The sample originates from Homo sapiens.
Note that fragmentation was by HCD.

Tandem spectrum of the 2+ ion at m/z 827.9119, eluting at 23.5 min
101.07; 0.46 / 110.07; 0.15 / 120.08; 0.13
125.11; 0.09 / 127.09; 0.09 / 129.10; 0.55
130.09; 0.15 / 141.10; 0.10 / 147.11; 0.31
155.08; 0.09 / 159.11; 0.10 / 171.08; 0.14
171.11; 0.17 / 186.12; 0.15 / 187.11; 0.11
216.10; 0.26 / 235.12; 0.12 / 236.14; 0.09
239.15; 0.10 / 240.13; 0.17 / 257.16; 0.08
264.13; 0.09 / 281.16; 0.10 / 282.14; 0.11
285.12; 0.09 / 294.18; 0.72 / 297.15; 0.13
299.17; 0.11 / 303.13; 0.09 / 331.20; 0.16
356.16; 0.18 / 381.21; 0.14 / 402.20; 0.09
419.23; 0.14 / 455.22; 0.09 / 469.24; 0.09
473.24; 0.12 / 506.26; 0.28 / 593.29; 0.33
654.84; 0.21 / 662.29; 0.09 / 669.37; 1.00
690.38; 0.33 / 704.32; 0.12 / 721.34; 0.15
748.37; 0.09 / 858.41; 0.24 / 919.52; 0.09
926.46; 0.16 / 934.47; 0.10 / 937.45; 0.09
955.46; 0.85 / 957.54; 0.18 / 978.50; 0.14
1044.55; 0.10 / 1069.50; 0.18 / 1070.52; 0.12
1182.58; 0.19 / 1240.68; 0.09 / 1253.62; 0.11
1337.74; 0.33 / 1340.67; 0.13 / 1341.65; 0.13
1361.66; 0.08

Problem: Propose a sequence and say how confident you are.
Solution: VSQSALNPHQSPDFK [confident, 99%]

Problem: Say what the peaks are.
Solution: [(955.46, "y8+"), (294.18, "y2+"), (129.10, "y1-H2O+"), (101.07, "Imm-Q"), (593.29, "y5+"), (147.11, "y1+"), (506.26, "y4+"), (216.10, "internal SQ"), (858.41, "y7+"), (1182.58, "y10+"), (1069.50, "y9+"), (110.07, "Imm-H"), (721.34, "y6+"), (130.09, "y1-NH3+"), (297.15, "b3-H2O+"), (120.08, "Imm-F"), (704.32, "y6-NH3+"), (235.12, "internal PH"), (473.24, "b5+"), (299.17, "internal ALN"), (187.11, "b2+"), (1253.62, "y11+"), (159.11, "a2+"), (934.47, "b9+"), (937.45, "y8-H2O+"), (285.12, "internal SQS-H2O"), (662.29, "internal PHQSPD"), (455.22, "b5-H2O+"), (303.13, "internal SQS"), (402.20, "b4+")]

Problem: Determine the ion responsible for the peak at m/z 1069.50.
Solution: m/z 1069.50, ion y9+, the last 9 residues (NPHQSPDFK), charge 1+.

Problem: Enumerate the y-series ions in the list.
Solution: y1, y2, y4, y5, y6, y7, y8, y9, y10 and y11.

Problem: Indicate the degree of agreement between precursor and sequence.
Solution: The error is -1.1 ppm relative to the theoretical m/z of 827.9128.

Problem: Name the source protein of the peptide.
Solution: Mitogen-activated protein kinase kinase kinase 20 (MAP3K20, Q9NYL2), residues 717 to 731.